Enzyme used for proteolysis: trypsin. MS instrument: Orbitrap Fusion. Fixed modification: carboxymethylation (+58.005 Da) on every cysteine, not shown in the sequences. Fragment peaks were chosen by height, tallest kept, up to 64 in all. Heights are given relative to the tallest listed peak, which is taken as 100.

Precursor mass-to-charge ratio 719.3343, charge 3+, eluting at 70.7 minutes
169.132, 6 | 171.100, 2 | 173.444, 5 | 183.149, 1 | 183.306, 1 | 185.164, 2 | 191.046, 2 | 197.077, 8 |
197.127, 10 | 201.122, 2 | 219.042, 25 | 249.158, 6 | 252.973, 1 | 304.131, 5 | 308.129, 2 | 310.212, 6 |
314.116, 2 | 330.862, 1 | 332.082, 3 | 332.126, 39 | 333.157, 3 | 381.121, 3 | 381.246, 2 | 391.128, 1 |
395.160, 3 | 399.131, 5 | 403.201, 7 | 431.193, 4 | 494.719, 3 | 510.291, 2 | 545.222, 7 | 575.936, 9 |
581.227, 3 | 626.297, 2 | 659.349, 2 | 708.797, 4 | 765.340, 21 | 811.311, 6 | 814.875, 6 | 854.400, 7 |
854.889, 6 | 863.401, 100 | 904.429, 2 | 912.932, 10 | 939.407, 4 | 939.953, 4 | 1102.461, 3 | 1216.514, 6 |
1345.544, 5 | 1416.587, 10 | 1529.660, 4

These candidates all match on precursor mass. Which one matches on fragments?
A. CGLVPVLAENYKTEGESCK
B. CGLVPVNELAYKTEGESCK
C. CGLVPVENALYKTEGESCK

A, namely CGLVPVLAENYKTEGESCK. Matched ions (b and y): 18 for A, 14 for B and 14 for C.

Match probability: 99%
Ion assignments:
ion	m/z
y2	308.13
y3	395.16
y5	581.23
y7	811.31
y8	939.41
y9	1102.46
y10	1216.51
y11	1345.54
y12	1416.59
y12++	708.80
y13	1529.66
y13++	765.34
y14++	814.88
y15++	863.40
y16++	912.93
b2	219.04
b3	332.13
b4	431.19
y15-H2O++	854.40
y15-NH3++	854.89
y16-NH3++	904.43
b3-H2O	314.12
a2	191.05
a3	304.13
a4	403.20
internal VP-CO	169.13
internal VP	197.13
internal LVP	310.21
internal PVLA	381.25
internal PVLAE	510.29